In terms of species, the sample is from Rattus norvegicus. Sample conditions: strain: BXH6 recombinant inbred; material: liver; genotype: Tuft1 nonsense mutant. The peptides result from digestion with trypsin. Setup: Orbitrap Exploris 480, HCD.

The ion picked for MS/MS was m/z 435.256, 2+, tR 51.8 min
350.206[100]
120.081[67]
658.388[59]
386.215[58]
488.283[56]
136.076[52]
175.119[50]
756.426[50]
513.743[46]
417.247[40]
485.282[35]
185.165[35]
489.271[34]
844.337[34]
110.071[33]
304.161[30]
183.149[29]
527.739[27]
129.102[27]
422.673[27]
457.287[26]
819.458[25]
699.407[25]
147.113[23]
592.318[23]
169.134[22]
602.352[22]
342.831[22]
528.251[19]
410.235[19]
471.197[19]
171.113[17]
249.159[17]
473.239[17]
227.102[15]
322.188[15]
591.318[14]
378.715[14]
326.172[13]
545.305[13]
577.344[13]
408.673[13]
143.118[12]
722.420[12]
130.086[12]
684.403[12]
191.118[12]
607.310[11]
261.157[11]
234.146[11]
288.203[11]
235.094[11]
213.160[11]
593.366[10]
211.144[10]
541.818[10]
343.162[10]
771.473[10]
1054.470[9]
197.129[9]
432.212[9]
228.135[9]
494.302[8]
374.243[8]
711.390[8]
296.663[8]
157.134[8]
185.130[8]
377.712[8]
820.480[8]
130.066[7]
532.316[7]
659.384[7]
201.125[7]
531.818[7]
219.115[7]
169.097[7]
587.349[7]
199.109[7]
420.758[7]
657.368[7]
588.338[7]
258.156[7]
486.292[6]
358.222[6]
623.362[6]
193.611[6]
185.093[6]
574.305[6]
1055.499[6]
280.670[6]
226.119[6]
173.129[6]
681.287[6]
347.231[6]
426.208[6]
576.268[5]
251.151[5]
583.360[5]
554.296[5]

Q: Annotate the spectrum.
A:
  147.113 y1 +K
  261.157 y2 +N
  374.243 y3 +I
  489.271 y4 +D
  602.352 y5 +I
  699.407 y6 +P
  350.206 y6²⁺
  756.426 y7 +G
  378.715 y7²⁺
  171.113 b2 +LG
  129.102 y1-H2O
  130.086 y1-NH3
  143.118 a2

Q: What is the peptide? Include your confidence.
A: LGPIDINK
How sure: 0.90
Other candidates: none close
Another precursor seems to contribute: RTQVPEVFLSK (3+, m/z 435.25): y2 234.146, b2 258.156, y3 347.231, b3 386.215, b4 485.282, y4 494.302, y5 593.366, y7 819.458